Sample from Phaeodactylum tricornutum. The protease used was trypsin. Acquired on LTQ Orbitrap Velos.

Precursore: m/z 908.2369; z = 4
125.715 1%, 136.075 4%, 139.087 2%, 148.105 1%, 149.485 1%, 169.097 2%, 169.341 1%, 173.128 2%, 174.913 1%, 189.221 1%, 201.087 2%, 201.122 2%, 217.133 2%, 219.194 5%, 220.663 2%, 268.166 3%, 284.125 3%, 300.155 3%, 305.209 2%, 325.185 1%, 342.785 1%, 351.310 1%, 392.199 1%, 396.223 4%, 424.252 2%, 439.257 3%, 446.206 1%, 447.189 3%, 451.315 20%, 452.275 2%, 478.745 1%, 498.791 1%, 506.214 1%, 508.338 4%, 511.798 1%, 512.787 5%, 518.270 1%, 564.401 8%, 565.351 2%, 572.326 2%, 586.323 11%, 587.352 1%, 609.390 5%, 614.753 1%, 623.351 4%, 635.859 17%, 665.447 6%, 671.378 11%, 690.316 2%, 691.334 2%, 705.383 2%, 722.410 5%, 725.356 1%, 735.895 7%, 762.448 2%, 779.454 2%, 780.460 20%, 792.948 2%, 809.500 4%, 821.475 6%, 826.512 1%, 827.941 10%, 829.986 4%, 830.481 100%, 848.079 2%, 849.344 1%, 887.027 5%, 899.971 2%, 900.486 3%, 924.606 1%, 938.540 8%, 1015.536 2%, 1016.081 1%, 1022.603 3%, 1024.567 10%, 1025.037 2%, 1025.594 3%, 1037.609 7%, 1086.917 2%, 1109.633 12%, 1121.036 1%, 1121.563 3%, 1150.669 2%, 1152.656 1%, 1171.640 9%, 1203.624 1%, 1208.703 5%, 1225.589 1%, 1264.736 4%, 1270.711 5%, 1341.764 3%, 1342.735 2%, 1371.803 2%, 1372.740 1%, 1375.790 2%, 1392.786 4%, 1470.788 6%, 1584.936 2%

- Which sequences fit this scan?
  [+304.2054]-FLSQPFFVAEIFTGSPGEYVSLEDTIK[+304.2054]
ID confidence: confident, 99%

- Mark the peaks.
  136.075 (immonium Y), 284.125 (int(PGE)), 300.155 (int(VAE)), 305.209 (whole tag), 392.199 (int(PFF)), 447.189 (int(PGEY)), 451.315 (y1), 452.275 (b1), 511.798 (y6(2+)), 564.401 (y2), 665.447 (y3), 762.448 (b4-18), 780.460 (b4), 827.941 (y12(2+)), 899.971 (y14(2+)), 1022.603 (y6), 1024.567 (b6), 1109.633 (y7), 1171.640 (b7), 1208.703 (y8), 1270.711 (b8), 1341.764 (b9), 1470.788 (b10)

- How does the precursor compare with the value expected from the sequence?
  Theoretical m/z = 908.2364, thus error = +0.5 ppm.

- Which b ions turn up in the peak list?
  b1, b4, b6, b7, b8, b9 and b10.

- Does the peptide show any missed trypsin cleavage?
  None.

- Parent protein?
  ATP synthase subunit beta, chloroplastic (atpB, A0T0D2), residues 414 to 440.